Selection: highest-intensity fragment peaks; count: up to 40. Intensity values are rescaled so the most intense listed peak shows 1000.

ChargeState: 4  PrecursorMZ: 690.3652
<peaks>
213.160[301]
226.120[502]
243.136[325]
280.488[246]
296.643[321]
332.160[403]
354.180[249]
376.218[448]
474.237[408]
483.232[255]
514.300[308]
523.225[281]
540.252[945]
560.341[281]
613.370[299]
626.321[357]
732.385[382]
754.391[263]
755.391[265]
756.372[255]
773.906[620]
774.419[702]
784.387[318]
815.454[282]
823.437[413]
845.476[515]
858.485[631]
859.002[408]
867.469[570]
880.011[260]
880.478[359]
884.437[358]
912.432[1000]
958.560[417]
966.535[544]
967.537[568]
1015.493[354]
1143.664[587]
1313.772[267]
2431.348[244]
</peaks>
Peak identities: 376.218 -> y4 | 560.341 -> y6 +AI | 732.385 -> y8 +GD | 845.476 -> y9 +I | 958.560 -> y10 +I | 1143.664 -> y11 +K(cam) | 1313.772 -> y13 +AV | 858.485 -> y17(2+) | 483.232 -> b4 | 540.252 -> b5 +G | 784.387 -> b7 +PF | 912.432 -> b8 +Q | 613.370 -> y12-NH3(2+) | 523.225 -> b5-NH3 | 884.437 -> a8 | 332.160 -> internal PAY | 474.237 -> internal PAYAA
Peptide call: RDPNGPFQMPAYAAVK(cam)IIGDAITGAK (40%)
Neutral mass: 2757.432 Da

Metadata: Sample source (organism): Cupriavidus metallidurans CH34. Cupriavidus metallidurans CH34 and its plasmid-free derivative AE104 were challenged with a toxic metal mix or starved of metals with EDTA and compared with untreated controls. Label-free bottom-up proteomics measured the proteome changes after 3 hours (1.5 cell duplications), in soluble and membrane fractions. The sample: medium: Tris-buffered mineral salt medium with sodium gluconate. Digested with trypsin. The peptide ions were fragmented by HCD; the mass spectrometer was Orbitrap Exploris 480.